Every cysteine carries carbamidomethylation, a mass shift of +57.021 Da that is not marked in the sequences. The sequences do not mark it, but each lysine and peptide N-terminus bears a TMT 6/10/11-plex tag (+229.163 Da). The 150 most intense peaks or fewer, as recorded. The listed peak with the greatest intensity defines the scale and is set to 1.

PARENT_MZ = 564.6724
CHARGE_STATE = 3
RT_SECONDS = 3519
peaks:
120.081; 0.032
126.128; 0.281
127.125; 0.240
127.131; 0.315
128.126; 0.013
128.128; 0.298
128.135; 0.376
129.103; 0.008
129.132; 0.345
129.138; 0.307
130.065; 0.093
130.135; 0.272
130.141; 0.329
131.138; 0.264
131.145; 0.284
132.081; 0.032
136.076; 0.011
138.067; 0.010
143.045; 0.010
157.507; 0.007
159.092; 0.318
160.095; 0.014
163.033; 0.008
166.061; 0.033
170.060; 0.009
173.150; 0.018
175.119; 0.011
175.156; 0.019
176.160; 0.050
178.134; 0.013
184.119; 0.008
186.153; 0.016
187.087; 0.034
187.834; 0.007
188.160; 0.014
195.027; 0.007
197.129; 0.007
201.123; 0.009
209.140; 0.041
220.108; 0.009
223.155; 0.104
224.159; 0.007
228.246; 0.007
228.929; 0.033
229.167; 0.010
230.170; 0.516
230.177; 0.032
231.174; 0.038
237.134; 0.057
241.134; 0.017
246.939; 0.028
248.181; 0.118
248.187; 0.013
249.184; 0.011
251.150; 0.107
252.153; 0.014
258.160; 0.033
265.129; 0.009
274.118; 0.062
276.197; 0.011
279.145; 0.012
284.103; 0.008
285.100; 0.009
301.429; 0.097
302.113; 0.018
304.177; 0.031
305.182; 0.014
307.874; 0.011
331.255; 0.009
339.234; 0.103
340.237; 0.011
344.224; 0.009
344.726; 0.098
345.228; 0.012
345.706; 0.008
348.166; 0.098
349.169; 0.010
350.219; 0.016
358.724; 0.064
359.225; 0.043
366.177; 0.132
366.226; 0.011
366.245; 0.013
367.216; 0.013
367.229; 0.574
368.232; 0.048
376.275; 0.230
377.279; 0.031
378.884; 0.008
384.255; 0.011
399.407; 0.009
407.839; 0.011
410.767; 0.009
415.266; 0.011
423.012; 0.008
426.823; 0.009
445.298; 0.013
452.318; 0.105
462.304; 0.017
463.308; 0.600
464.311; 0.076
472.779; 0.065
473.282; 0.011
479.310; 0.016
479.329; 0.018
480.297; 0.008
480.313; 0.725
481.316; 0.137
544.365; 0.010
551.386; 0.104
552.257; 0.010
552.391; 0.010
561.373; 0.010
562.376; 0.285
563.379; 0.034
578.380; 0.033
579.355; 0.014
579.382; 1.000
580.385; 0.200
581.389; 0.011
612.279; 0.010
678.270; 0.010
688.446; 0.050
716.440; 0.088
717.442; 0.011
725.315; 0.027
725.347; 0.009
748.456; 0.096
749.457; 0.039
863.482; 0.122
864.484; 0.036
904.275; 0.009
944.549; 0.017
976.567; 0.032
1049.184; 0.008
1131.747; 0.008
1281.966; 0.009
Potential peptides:
1) HLVHLDWVSK, 99%
Modifications: only the fixed ones
Backbone bonds with an ion: 9 of 9
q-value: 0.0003
Protein match: DmX-like protein 2 (Dmxl2, Q8BPN8)
Protein's organism: Mus musculus
Residues the ladder does not order: none
Peak labels: 126.128 -> reporter; 127.125 -> reporter; 127.131 -> reporter; 128.126 -> reporter; 128.128 -> reporter; 128.135 -> reporter; 129.132 -> reporter; 129.138 -> reporter; 130.135 -> reporter; 130.141 -> reporter; 131.138 -> reporter; 131.145 -> reporter; 159.092 -> imm(W); 160.095 -> imm(W) isotope; 184.119 -> b1 2+; 209.140 -> internal VH-CO; 223.155 -> y2-H2O 2+; 230.170 -> cleaved tag; 231.174 -> cleaved tag isotope; 237.134 -> internal VH; 251.150 -> internal HL; 252.153 -> internal HL isotope; 274.118 -> internal DW-CO; 302.113 -> internal DW; 339.234 -> a1; 340.237 -> a1 isotope; 350.219 -> internal LVH; 358.724 -> b4 2+; 359.225 -> b4 2+ isotope; 366.177 -> internal HLD; 367.229 -> b1; 368.232 -> b1 isotope; 376.275 -> y1; 377.279 -> y1 isotope; 415.266 -> b5 2+; 445.298 -> y2-H2O; 452.318 -> a2; 462.304 -> b2-H2O; 463.308 -> y2; 464.311 -> y2 isotope; 472.779 -> b6 2+; 473.282 -> b6 2+ isotope; 480.313 -> b2; 481.316 -> b2 isotope; 544.365 -> y3-H2O; 551.386 -> a3; 552.257 -> internal HLDW; 552.391 -> a3 isotope; 561.373 -> b3-H2O; 562.376 -> y3; 563.379 -> y3 isotope; 579.382 -> b3; 580.385 -> b3 isotope; 581.389 -> b3 2nd isotope; 688.446 -> a4; 716.440 -> b4; 717.442 -> b4 isotope; 748.456 -> y4; 749.457 -> y4 isotope; 863.482 -> y5; 864.484 -> y5 isotope; 944.549 -> b6; 976.567 -> y6

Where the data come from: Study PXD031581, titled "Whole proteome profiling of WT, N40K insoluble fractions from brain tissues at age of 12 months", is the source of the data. The specimen is from Mus musculus. Sample details: run type: fraction series; material: hippocampus; time: 12 months of age; extract: RIPA-insoluble fraction (8 M urea, 2% SDS); tmt mix: wild type and N40K transgenic; fraction: 29. Digested with trypsin. Acquisition details: instrument Q Exactive HF, fragmentation HCD.